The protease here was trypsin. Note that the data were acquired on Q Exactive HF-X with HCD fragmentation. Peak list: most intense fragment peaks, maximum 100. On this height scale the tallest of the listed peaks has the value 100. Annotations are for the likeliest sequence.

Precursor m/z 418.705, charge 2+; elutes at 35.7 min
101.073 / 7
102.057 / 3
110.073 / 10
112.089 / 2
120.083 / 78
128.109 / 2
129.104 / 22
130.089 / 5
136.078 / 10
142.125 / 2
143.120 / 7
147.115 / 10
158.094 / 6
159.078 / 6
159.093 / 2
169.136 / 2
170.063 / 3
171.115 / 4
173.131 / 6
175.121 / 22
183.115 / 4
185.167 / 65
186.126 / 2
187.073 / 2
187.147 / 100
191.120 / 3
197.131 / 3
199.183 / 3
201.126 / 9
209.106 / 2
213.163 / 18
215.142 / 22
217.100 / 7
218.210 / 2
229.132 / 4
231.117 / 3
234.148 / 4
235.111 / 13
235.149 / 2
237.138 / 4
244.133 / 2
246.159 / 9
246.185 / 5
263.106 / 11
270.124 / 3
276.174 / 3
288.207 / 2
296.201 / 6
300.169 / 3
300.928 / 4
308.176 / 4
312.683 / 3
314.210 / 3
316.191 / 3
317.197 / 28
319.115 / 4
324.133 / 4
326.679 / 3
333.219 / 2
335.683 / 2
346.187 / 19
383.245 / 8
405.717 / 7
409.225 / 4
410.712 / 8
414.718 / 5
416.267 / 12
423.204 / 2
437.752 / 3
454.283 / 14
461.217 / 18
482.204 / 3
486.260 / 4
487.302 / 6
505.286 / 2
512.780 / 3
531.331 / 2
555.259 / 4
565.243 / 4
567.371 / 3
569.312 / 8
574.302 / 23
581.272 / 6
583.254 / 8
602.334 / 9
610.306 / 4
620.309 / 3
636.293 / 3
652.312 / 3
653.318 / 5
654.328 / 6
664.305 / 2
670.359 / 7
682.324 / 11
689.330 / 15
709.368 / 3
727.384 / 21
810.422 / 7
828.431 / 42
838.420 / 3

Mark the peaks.
175.121 y1, 346.187 y3, 461.217 y4, 574.302 y5, 689.330 y6, 263.106 b2, 158.094 y1-NH3, 235.111 a2, 112.089 imm(R-NH3), 120.083 imm(F)

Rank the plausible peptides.
FDIDGNR
Certainty: 0.98
Could also be: none
Probably co-isolated: FKQTFDAVAAR/3 at m/z 418.56, with 246.159 y2, 276.174 b2, 317.197 y3, 416.267 y4, 487.302 y5, 505.286 b4, 602.334 y6, 838.420 b7